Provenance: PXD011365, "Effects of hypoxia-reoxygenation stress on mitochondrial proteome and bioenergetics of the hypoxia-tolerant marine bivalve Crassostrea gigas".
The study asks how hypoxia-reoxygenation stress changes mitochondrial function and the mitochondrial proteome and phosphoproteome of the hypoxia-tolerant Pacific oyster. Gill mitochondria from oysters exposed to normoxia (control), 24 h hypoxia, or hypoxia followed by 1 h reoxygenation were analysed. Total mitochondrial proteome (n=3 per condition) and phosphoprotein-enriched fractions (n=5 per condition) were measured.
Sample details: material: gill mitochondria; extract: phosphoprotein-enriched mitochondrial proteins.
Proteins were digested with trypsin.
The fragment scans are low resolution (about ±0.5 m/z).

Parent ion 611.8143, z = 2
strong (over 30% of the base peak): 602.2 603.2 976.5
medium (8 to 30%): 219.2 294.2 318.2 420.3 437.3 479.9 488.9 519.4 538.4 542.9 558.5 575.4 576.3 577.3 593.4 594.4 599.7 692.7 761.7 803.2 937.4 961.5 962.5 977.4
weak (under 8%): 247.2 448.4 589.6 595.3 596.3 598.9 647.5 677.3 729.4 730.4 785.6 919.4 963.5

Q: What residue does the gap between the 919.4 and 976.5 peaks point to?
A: The peaks are 57.1 apart, matching glycine (G) with residue mass 57.0.

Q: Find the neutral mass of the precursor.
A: Mass (neutral) 1221.614 Da, computed as (m/z − 1.00728) × 2.

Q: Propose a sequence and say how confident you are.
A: FVGGSQQVC(cam)LK (0.99)

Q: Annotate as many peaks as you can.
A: {"219.2": "a2", "247.2": "b2", "420.3": "y3", "448.4": "b5", "488.9": "y9^2", "519.4": "y4", "538.4": "y10^2", "603.2": "p-H2O^2", "647.5": "y5", "785.6": "b8-H2O", "919.4": "y8", "976.5": "y9", "977.4": "y9 M+1"}